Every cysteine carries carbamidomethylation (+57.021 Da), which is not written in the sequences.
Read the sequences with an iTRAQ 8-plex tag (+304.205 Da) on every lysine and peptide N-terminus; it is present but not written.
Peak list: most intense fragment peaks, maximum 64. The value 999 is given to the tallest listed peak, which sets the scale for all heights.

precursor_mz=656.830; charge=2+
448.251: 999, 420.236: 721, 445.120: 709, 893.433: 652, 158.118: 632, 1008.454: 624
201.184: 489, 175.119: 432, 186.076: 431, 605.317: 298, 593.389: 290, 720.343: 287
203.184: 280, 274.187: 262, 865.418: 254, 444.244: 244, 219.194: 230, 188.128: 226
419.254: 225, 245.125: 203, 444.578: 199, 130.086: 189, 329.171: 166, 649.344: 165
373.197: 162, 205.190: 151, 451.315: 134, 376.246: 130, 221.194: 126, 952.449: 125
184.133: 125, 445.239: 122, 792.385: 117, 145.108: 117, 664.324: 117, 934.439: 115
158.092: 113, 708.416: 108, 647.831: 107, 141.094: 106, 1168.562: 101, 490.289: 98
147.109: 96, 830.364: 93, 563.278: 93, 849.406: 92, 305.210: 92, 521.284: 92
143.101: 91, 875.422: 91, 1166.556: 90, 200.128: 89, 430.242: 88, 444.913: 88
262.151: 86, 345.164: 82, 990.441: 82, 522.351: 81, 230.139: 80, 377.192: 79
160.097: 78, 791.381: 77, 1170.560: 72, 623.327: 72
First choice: DTQTDSVSR
Confidence: 0.90
Elemental formula: C45[13C]7H89N16[15N]O22
Calculated mass: 1311.6573 Da
Intensity explained: 35%
Bond coverage: 8 of 8
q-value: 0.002
From protein: Protein phosphatase 1 regulatory subunit 12A (Ppp1r12a, Q10728)
Residues: 883-891
Order not fixed by the main ion series: none
Ion assignments:
158.092	y1-NH3
175.119	y1
245.125	y2-NH3
262.151	y2
305.210	whole tag
420.236	b1
430.242	y4-H2O
448.251	y4
521.284	b2
563.278	y5
647.831	precursor-H2O++
649.344	b3
664.324	y6
792.385	y7
865.418	b5
875.422	y8-H2O
893.433	y8
934.439	b6-H2O
952.449	b6

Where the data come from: The sample material stems from Rattus rattus. Proteins digested, iTRAQ 8-plex labelled, pooled, fractionated by liquid chromatography (fractions each run separately), analysed by LC-MS/MS on LTQ Orbitrap Velos. Sample details: material: INS-1E insulinoma cells; strain: INS-1E. Proteins were digested with trypsin. The measurements used LTQ Orbitrap Velos as the mass spectrometer and HCD for fragmentation.